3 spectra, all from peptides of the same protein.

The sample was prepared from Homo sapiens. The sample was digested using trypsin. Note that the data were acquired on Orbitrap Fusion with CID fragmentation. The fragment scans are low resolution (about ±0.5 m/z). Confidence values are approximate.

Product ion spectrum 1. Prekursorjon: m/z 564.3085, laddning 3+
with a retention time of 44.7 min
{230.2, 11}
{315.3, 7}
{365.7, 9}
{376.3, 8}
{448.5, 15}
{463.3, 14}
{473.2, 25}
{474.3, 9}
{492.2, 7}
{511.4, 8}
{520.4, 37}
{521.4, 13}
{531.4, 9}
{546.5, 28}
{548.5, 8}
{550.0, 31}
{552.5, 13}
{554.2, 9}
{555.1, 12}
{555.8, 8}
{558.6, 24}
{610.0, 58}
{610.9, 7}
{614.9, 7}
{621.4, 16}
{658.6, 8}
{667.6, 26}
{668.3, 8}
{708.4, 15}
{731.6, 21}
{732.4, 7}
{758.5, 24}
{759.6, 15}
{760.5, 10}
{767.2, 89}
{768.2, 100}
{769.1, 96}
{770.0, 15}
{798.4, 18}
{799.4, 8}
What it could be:
1. [TMT6plex]-QDREGPASTGSK[TMT6plex] 99%
Matched peaks: 376.3 [y1], 463.3 [y2], 520.4 [y3], 621.4 [y4], 708.4 [y5], 610.0 [y10 2+], 667.6 [y11 2+], 473.2 [b2], 315.3 [b3 2+], 758.5 [b4], 492.2 [b7 2+], 614.9 [b10 2+], 798.4 [b5-NH3], 558.6 [p-H2O 3+], 474.3 [b2 M+1], 521.4 [y3 M+1], 799.4 [b5-NH3 M+1]

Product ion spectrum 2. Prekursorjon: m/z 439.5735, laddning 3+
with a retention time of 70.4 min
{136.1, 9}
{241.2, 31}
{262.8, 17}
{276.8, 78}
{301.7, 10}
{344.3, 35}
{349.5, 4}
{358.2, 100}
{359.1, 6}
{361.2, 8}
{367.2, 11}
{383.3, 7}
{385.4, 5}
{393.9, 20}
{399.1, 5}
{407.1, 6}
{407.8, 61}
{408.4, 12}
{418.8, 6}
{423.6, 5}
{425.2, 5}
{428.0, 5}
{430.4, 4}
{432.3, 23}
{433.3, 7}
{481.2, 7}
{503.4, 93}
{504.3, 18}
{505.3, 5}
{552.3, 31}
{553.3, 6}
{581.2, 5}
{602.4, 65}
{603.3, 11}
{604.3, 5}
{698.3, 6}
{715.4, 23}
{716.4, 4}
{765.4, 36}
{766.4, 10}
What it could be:
1. [TMT6plex]-HNAYVAAWR 99%
Matched peaks: 361.2 [y2], 432.3 [y3], 503.4 [y4], 602.4 [y5], 301.7 [y5 2+], 765.4 [y6], 383.3 [y6 2+], 418.8 [y7 2+], 367.2 [b1], 481.2 [b2], 241.2 [b2 2+], 552.3 [b3], 276.8 [b3 2+], 715.4 [b4], 358.2 [b4 2+], 407.8 [b5 2+], 698.3 [b4-NH3], 136.1 [imm(Y)], 433.3 [y3 M+1], 504.3 [y4 M+1], 553.3 [b3 M+1], 603.3 [y5 M+1], 716.4 [b4 M+1], 766.4 [y6 M+1]

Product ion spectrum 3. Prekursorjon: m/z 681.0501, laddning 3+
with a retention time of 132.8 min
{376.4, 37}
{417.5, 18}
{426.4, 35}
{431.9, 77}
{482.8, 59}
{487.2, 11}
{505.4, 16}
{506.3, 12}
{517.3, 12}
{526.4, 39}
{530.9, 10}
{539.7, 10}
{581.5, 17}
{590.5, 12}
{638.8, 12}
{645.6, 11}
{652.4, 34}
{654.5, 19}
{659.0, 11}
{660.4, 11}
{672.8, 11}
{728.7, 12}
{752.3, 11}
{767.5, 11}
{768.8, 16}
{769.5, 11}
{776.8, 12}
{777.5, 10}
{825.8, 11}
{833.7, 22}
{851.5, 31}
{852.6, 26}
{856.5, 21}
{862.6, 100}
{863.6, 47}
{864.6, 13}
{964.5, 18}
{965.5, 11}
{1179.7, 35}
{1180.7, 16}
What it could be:
1. [TMT6plex]-GSYNTVLSQPLFEK[TMT6plex] 99%
Matched peaks: 376.4 [y1], 505.4 [y2], 652.4 [y3], 862.6 [y5], 431.9 [y5 2+], 539.7 [y7 2+], 645.6 [y9 2+], 851.5 [b6], 426.4 [b6 2+], 964.5 [b7], 482.8 [b7 2+], 526.4 [b8 2+], 1179.7 [b9], 590.5 [b9 2+], 638.8 [b10 2+], 833.7 [b13 2+], 517.3 [b8-H2O 2+], 581.5 [b9-H2O 2+], 863.6 [y5 M+1], 965.5 [b7 M+1], 1180.7 [b9 M+1]

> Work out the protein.
Protein FAM171A1 (FAM171A1, Q5VUB5).

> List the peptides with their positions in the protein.
HNAYVAAWR (238-246), GSYNTVLSQPLFEK (487-500), QDREGPASTGSK (501-512).

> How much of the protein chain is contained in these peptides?
4% coverage, from 35 of 890 residues.